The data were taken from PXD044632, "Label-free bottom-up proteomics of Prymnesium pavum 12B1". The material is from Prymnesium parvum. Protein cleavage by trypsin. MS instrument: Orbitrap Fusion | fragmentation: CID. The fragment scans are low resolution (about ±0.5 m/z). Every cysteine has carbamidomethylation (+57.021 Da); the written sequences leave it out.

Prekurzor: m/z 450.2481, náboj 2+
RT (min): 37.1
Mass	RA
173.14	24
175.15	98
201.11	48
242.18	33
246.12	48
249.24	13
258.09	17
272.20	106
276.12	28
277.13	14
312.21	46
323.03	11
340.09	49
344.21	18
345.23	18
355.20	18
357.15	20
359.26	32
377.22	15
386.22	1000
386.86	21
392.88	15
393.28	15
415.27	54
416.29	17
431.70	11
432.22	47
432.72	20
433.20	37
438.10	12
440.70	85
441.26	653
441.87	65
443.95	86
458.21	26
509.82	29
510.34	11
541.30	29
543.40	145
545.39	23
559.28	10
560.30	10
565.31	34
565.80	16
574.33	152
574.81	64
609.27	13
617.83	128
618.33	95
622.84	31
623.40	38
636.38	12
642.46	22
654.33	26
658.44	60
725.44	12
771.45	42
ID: GAPESVLAR
Confidence in the match: 99%
Could also be: none in contention
Modifications: none
Precursor error: -6.2 ppm
Matched intensity: 51%
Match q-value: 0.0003
What each peak is: 175.15 -> y1, 246.12 -> y2, 359.26 -> y3, 545.39 -> y5, 771.45 -> y7, 386.22 -> y7++, 541.30 -> b6, 654.33 -> b7, 441.26 -> p-H2O++